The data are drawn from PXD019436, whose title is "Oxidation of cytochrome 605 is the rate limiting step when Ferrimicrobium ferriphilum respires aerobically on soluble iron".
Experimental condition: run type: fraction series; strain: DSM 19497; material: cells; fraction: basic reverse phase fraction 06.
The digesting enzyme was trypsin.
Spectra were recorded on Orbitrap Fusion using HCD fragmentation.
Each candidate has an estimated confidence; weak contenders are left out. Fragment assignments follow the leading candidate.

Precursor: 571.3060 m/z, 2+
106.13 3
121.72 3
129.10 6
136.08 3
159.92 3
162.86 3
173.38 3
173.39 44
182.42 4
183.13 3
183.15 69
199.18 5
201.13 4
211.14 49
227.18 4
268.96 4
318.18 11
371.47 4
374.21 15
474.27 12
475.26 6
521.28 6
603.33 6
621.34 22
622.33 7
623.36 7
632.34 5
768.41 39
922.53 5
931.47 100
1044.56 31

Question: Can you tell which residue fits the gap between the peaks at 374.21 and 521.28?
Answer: Measured gap 147.07 versus residue mass 147.07: a match to phenylalanine (F).

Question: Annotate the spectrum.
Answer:
| m/z | ion |
|---|---|
| 129.10 | y1-H2O |
| 136.08 | imm. Y |
| 183.15 | a2 |
| 211.14 | b2 |
| 318.18 | y3 |
| 374.21 | b3 |
| 474.27 | y5 |
| 521.28 | b4 |
| 621.34 | y6 |
| 768.41 | y7 |
| 931.47 | y8 |
| 1044.56 | y9 |

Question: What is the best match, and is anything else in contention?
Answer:
* PLYFFGVGNK, very strong, 99%

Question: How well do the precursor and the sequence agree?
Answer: +0.6 ppm, based on a calculated m/z of 571.3057.

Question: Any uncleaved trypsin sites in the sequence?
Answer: There are none.

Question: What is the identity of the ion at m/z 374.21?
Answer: m/z 374.21 is labelled b3, which refers to the first 3 residues (PLY), charge 1+.